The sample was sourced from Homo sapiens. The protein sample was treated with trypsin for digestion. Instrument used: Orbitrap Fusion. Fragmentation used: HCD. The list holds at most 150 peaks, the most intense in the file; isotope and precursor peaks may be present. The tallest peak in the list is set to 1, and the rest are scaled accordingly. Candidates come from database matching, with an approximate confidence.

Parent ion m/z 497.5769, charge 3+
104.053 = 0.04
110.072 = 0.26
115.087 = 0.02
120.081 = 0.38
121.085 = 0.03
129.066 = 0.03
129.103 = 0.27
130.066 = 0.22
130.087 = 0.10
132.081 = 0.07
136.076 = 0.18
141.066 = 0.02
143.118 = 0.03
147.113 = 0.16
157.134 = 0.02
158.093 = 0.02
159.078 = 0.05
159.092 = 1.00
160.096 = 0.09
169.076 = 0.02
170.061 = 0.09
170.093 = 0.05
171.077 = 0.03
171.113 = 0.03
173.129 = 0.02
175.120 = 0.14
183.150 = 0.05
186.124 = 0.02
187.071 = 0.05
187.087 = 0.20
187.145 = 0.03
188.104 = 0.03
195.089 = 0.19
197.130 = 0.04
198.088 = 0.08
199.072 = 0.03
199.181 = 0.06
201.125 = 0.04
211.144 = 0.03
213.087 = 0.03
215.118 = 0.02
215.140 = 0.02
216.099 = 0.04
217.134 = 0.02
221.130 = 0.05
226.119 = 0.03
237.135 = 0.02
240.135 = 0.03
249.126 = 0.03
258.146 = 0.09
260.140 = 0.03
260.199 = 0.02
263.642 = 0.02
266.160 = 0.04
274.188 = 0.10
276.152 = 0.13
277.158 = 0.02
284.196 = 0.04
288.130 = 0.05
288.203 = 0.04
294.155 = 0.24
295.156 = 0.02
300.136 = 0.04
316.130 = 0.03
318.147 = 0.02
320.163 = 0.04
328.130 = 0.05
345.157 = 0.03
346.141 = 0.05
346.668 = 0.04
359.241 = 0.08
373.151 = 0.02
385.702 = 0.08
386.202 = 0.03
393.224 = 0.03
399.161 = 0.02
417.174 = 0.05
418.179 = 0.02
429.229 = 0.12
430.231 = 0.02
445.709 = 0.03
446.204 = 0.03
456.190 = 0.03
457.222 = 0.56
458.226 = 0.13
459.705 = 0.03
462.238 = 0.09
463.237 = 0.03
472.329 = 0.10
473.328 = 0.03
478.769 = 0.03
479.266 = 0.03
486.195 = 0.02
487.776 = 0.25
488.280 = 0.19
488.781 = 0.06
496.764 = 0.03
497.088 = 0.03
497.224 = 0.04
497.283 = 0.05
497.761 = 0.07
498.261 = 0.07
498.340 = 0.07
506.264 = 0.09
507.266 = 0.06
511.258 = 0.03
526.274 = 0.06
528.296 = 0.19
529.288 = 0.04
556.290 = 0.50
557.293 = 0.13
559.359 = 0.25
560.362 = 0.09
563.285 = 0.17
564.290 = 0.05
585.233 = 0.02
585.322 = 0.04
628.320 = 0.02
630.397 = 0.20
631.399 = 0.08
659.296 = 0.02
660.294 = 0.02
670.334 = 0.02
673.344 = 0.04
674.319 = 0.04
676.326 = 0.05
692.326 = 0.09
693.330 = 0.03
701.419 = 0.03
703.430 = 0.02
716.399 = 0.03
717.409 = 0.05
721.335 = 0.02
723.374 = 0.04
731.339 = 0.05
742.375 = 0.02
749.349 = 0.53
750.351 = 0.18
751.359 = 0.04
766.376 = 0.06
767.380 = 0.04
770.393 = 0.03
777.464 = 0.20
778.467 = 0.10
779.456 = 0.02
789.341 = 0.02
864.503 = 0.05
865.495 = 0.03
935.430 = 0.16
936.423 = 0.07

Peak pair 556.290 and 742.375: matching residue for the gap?
They sit 186.085 apart, and that matches tryptophan (W) (residue mass 186.079).

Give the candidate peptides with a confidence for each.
{"HGVYVWGETWEK": "99%"}

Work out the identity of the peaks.
immonium H (110.07), y1-H2O (129.10), y1-NH3 (130.09), immonium Y (136.08), y1 (147.11), internal-GE-CO (159.08), immonium W (159.09), immonium W M+1 (160.10), internal-GE (187.07), b2 (195.09), y2-H2O (258.15), a3 (266.16), b3 (294.16), b3 M+1 (295.16), internal-WE (316.13), internal-GVY (320.16), y5^2 (346.67), internal-WGE (373.15), a4 (429.23), a4 M+1 (430.23), b4 (457.22), b4 M+1 (458.23), y7-NH3^2 (459.71), y3 (462.24), y3 M+1 (463.24), a5 (528.30), b5 (556.29), b5 M+1 (557.29), y4 (563.29), y4 M+1 (564.29), y5-H2O (674.32), y5 (692.33), y5 M+1 (693.33), y6-H2O (731.34), b6 (742.38), y6 (749.35), y6 M+1 (750.35), y6 M+2 (751.36), y7 (935.43)
Probable second peptide in the scan: QSFASLALR/2 at m/z 496.78, with y1 (175.12), b2 (216.10), y2 (288.20), y3 (359.24), y4 (472.33), y5 (559.36), y6 (630.40), y7 (777.46), y8 (864.50)